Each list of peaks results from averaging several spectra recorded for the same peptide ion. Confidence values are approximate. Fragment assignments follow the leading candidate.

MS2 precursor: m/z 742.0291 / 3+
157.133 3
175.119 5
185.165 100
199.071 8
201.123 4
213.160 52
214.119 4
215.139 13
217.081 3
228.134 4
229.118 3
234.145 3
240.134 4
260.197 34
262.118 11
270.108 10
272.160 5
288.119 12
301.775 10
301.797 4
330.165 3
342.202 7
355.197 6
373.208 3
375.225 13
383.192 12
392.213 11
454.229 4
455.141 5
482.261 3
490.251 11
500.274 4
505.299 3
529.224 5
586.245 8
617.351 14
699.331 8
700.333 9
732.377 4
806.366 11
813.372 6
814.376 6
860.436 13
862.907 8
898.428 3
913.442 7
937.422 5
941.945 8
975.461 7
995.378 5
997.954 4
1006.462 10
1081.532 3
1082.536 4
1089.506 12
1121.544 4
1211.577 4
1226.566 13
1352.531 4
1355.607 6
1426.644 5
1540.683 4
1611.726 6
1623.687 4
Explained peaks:
* 260.197 = y2
* 375.225 = y3
* 490.251 = y4
* 617.351 = y5
* 732.377 = y6
* 860.436 = y8
* 975.461 = y9
* 1089.506 = y10
* 1226.566 = y11
* 1355.607 = y12
* 1426.644 = y13
* 1540.683 = y14
* 1611.726 = y15
* 806.366 = y15++
* 862.907 = y16++
* 898.428 = y17++
* 941.945 = y18++
* 1006.462 = y19++
* 213.160 = b2
* 342.202 = b3
* 500.274 = b5
* 997.954 = y19-NH3++
* 482.261 = b5-H2O
* 185.165 = a2
* 199.071 = int. ES-H2O
* 201.123 = int. DL-CO
* 217.081 = int. ES
* 229.118 = int. DL
* 270.108 = int. ESA-H2O
* 272.160 = int. SAI
* 288.119 = int. ESA
* 330.165 = int. LES
Hits:
1. VLESAIANAEHNDGADI(me)DDLK (prob. 99%)
PTMs: methylation on I17 | Elemental formula: C93H150N26O37 | Backbone bonds with an ion: 17 of 20 | Protein match: Large ribosomal subunit protein uL22 (rplV, P61175) | Residues: 50-70 | Taxon: Escherichia coli

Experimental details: The specimen is from Escherichia coli. Ions fragmented via HCD.